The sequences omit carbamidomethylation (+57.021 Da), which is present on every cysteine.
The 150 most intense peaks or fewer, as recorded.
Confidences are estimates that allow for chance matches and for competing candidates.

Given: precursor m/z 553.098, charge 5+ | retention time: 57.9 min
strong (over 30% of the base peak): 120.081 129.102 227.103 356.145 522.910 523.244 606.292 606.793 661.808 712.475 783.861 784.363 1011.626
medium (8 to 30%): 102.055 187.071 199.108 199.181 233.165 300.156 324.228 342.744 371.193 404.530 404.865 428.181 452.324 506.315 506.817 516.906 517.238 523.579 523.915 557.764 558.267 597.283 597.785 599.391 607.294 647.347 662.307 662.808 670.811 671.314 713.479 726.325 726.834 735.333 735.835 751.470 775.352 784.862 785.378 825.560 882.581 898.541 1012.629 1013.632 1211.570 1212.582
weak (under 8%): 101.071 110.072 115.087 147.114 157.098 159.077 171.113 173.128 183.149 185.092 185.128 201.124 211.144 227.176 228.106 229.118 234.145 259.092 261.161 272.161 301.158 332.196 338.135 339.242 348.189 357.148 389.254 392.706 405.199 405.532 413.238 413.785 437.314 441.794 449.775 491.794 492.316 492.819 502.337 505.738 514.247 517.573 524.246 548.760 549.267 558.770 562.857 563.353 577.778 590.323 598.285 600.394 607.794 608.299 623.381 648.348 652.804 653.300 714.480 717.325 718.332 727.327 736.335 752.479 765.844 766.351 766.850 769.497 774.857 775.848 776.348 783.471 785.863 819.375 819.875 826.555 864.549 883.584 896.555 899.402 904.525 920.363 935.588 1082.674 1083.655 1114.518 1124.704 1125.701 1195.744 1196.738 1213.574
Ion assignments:
* 261.161 = b2
* 389.254 = b3
* 599.391 = b5
* 712.475 = b6
* 825.560 = b7
* 882.581 = b8
* 441.794 = b8++
* 1011.626 = b9
* 506.315 = b9++
* 1124.704 = b10
* 562.857 = b10++
* 1195.744 = b11
* 549.267 = y10-NH3++
* 726.834 = y13-NH3++
* 775.352 = y14-NH3++
* 233.165 = a2
* 300.156 = internal IGE
* 324.228 = internal PLL
* 338.135 = internal PEE-H2O
* 356.145 = internal PEE
* 371.193 = internal GELA
* 413.238 = internal LIGE
* 437.314 = internal PLLI
* 452.324 = internal LKPL
* 101.071 = Q immonium
* 102.055 = E immonium
* 110.072 = H immonium
* 120.081 = F immonium
* 301.158 = internal IGE isotope
* 357.148 = internal PEE isotope
* 506.817 = b9++ isotope
* 600.394 = b5 isotope
* 713.479 = b6 isotope
* 714.480 = b6 2nd isotope
* 775.848 = y14-NH3++ isotope
* 776.348 = y14-NH3++ 2nd isotope
* 883.584 = b8 isotope
* 1012.629 = b9 isotope
* 1013.632 = b9 2nd isotope
* 1125.701 = b10 isotope
* 1196.738 = b11 isotope
Proposed peptide: FLKPLLIGELAPEEPSQDHGKN[+0.9840]SKI
Assignment confidence: 50%
Close rivals: FLKPLLIGELAPEEPSQ[+0.9840]DHGKNSKI (40%)
The fragments leave the site open.
Species: Homo sapiens

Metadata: The biological source of the sample is Homo sapiens. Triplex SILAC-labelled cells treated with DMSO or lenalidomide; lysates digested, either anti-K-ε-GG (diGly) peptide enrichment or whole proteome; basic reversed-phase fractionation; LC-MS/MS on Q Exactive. Sample details: extract: diGly (K-epsilon-GG) ubiquitin remnant enrichment; method: triplex SILAC (light/medium/heavy), basic reversed-phase fractionation, Q Exactive; silac mix: light DMSO, medium lenalidomide 1 uM, heavy lenalidomide 10 uM; fraction: 1. Peptides were fragmented with HCD.